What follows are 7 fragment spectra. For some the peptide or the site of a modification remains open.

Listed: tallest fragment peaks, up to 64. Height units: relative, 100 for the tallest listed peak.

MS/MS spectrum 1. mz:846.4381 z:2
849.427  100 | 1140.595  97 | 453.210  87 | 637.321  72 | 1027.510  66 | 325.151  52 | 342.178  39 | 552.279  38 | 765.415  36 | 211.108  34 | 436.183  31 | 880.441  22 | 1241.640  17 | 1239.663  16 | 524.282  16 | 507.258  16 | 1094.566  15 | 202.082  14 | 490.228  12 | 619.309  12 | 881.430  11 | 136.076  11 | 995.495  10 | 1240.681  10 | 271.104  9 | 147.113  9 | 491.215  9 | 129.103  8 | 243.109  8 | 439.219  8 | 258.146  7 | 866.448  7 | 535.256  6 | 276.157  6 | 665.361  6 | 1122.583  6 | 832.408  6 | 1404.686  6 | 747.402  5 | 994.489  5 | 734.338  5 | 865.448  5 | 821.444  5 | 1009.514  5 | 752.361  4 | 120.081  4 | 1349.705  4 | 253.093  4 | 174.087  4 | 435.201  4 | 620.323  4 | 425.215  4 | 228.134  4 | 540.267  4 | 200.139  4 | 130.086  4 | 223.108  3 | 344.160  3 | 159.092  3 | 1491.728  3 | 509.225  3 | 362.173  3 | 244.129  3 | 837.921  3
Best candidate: unidentified

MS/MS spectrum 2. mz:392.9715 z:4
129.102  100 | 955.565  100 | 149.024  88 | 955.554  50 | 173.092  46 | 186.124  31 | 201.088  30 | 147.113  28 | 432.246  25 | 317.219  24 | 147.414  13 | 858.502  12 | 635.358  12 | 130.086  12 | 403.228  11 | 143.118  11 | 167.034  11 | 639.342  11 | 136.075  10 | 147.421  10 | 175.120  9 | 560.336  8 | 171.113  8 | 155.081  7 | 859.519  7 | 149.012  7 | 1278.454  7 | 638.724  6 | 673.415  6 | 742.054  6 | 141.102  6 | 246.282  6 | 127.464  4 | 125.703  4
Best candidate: VAEEGKPANLKN[Deamidated]GLK
Chance of being right: 99%
Peak assignments: 147.113 -> y1, 317.219 -> y3, 432.246 -> y4, 560.336 -> y5, 673.415 -> y6, 858.502 -> y8, 955.554 -> y9, 635.358 -> y12++, 171.113 -> b2, 129.102 -> y1-H2O, 130.086 -> y1-NH3, 143.118 -> a2, 639.342 -> int. PANLKN[Deamidated]

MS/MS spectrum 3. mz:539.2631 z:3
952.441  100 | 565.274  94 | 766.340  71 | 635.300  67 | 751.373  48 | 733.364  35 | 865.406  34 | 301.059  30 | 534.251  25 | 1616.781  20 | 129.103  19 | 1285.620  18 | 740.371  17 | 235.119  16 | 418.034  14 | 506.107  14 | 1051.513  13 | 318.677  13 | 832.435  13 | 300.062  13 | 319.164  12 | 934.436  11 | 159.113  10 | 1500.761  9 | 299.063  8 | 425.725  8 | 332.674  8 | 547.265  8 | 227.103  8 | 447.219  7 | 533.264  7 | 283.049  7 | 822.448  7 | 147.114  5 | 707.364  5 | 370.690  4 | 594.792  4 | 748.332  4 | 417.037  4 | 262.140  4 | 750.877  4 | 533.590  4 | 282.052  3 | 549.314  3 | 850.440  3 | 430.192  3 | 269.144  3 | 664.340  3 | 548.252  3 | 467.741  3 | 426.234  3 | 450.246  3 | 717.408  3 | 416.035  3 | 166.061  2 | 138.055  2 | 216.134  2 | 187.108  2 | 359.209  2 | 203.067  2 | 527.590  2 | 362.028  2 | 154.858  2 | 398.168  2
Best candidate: N[Deamidated]SKPHVSVMTSQGDK
Chance of being right: 99%
Peak assignments: 147.114 -> y1, 262.140 -> y2, 319.164 -> y3, 447.219 -> y4, 534.251 -> y5, 635.300 -> y6, 766.340 -> y7, 865.406 -> y8, 952.441 -> y9, 1051.513 -> y10, 594.792 -> y11++, 1285.620 -> y12, 707.364 -> y13++, 1500.761 -> y14, 750.877 -> y14++, 203.067 -> b2, 565.274 -> b5, 664.340 -> b6, 332.674 -> b6++, 751.373 -> b7, 850.440 -> b8, 425.725 -> b8++, 129.103 -> y1-H2O, 430.192 -> y4-NH3, 748.332 -> y7-H2O, 934.436 -> y9-H2O, 547.265 -> b5-H2O, 548.252 -> b5-NH3, 733.364 -> b7-H2O, 832.435 -> b8-H2O, 822.448 -> a8, 533.264 -> precursor-H2O+++, 533.590 -> precursor-NH3+++, 159.113 -> int. VS-CO, 187.108 -> int. VS, 216.134 -> int. SK, 235.119 -> int. PH, 450.246 -> int. SKPH

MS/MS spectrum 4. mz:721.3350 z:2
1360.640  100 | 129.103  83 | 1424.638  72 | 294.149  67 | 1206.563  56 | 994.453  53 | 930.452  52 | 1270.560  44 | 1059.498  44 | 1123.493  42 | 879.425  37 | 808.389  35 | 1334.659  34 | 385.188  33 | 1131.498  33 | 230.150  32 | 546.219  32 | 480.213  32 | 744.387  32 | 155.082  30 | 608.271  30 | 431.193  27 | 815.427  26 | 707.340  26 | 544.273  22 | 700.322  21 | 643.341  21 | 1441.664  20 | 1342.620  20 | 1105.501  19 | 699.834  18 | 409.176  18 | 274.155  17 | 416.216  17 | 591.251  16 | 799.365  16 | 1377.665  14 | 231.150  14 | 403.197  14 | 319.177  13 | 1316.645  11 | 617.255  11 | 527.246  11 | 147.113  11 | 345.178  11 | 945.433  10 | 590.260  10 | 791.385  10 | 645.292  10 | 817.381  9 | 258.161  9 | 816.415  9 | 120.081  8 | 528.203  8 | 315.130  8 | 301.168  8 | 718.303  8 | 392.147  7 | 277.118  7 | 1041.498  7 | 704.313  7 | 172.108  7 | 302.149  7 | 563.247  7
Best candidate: [Carbamyl]-KFEDATVQADM[Oxidation]K
Chance of being right: 90%
Peak assignments: 147.113 -> y1, 294.149 -> y2, 409.176 -> y3, 480.213 -> y4, 608.271 -> y5, 707.340 -> y6, 808.389 -> y7, 879.425 -> y8, 994.453 -> y9, 1123.493 -> y10, 1270.560 -> y11, 172.108 -> b1, 319.177 -> b2, 563.247 -> b4, 129.103 -> y1-H2O, 230.150 -> y2-CH4SO, 345.178 -> y3-CH4SO, 392.147 -> y3-NH3, 416.216 -> y4-CH4SO, 544.273 -> y5-CH4SO, 590.260 -> y5-H2O, 591.251 -> y5-NH3, 643.341 -> y6-CH4SO, 744.387 -> y7-CH4SO, 815.427 -> y8-CH4SO, 930.452 -> y9-CH4SO, 1059.498 -> y10-CH4SO, 1206.563 -> y11-CH4SO, 301.168 -> b2-H2O, 302.149 -> b2-NH3, 431.193 -> b3-NH3, 546.219 -> b4-NH3, 617.255 -> b5-NH3, 718.303 -> b6-NH3, 817.381 -> b7-NH3, 945.433 -> b8-NH3, 1131.498 -> b10-NH3, 1441.664 -> precursor, 277.118 -> int. FE, 315.130 -> int. QAD, 120.081 -> F immonium

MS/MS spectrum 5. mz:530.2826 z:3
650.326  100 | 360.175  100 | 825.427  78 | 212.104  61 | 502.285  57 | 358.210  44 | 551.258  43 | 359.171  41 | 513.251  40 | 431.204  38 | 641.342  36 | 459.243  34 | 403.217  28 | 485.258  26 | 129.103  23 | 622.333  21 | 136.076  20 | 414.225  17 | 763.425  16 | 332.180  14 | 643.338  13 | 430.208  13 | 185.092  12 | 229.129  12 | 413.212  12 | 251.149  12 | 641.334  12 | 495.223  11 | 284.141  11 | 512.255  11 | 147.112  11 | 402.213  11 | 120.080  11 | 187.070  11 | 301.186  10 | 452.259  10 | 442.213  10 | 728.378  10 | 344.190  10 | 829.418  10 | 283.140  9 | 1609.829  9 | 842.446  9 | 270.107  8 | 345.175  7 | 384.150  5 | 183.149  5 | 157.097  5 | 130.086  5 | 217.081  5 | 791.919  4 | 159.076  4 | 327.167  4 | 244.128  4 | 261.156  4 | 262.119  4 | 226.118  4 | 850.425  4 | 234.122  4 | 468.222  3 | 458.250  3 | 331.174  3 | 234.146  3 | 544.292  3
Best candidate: HLNGEVIPSPWPNK at M+1
Chance of being right: 99%
Peak assignments: 147.112 -> y1, 261.156 -> y2, 358.210 -> y3, 544.292 -> y4, 641.342 -> y5, 728.378 -> y6, 825.427 -> y7, 413.212 -> y7++, 251.149 -> b2, 551.258 -> b5, 650.326 -> b6, 763.425 -> b7, 129.103 -> y1-H2O, 130.086 -> y1-NH3, 244.128 -> y2-NH3, 842.446 -> b8-H2O, 622.333 -> a6, 468.222 -> int. PSPW

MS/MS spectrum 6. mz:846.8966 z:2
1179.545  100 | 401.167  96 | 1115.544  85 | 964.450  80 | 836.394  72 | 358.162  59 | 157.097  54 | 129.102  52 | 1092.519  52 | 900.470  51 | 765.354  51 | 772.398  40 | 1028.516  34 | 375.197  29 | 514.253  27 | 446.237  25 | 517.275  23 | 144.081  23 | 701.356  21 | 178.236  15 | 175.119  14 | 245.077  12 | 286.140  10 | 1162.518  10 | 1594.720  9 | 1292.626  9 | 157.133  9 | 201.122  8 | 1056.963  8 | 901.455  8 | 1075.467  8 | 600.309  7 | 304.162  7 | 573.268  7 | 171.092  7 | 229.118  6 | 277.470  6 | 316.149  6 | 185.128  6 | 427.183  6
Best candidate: [Carbamyl]-IEDLSQQATM[Oxidation]AAAER
Chance of being right: 90%
Peak assignments: 175.119 -> y1, 304.162 -> y2, 375.197 -> y3, 446.237 -> y4, 517.275 -> y5, 765.354 -> y7, 836.394 -> y8, 964.450 -> y9, 1092.519 -> y10, 1179.545 -> y11, 1292.626 -> y12, 157.097 -> b1, 286.140 -> b2, 401.167 -> b3, 514.253 -> b4, 600.309 -> y6-CH4SO, 701.356 -> y7-CH4SO, 772.398 -> y8-CH4SO, 1028.516 -> y10-CH4SO, 1115.544 -> y11-CH4SO, 1162.518 -> y11-NH3, 129.102 -> a1, 201.122 -> int. LS, 229.118 -> int. DL, 245.077 -> int. ED, 316.149 -> int. DLS, 358.162 -> int. EDL

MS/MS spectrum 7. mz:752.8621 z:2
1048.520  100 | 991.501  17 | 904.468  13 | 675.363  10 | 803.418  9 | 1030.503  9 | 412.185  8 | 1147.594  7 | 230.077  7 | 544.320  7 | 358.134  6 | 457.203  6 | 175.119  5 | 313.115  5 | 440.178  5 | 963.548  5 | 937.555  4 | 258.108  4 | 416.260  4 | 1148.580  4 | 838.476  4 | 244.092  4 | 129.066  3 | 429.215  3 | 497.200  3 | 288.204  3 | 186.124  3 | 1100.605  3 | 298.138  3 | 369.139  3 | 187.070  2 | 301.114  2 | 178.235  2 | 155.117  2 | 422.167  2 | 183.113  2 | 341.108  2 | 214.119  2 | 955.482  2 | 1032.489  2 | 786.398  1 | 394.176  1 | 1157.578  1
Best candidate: GADNVGSTQMQQIR
Chance of being right: 99%
Peak assignments: 175.119 -> y1, 288.204 -> y2, 416.260 -> y3, 544.320 -> y4, 675.363 -> y5, 803.418 -> y6, 904.468 -> y7, 991.501 -> y8, 1048.520 -> y9, 1147.594 -> y10, 129.066 -> b2, 244.092 -> b3, 358.134 -> b4, 457.203 -> b5, 786.398 -> y6-NH3, 1030.503 -> y9-H2O, 341.108 -> b4-NH3, 440.178 -> b5-NH3, 497.200 -> b6-NH3, 186.124 -> int. NV-CO, 187.070 -> int. AD, 214.119 -> int. NV, 230.077 -> int. DN, 301.114 -> int. ADN

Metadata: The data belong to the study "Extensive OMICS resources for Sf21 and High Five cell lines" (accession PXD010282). Species in the dataset: Spodoptera frugiperda and Trichoplusia ni. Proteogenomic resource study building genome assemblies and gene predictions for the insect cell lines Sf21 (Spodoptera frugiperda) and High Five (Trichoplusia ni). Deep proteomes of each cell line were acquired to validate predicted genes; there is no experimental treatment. Protein digestion was performed with trypsin. Fragment m/z values are singly charged equivalents where a charge could be assigned, and as recorded otherwise.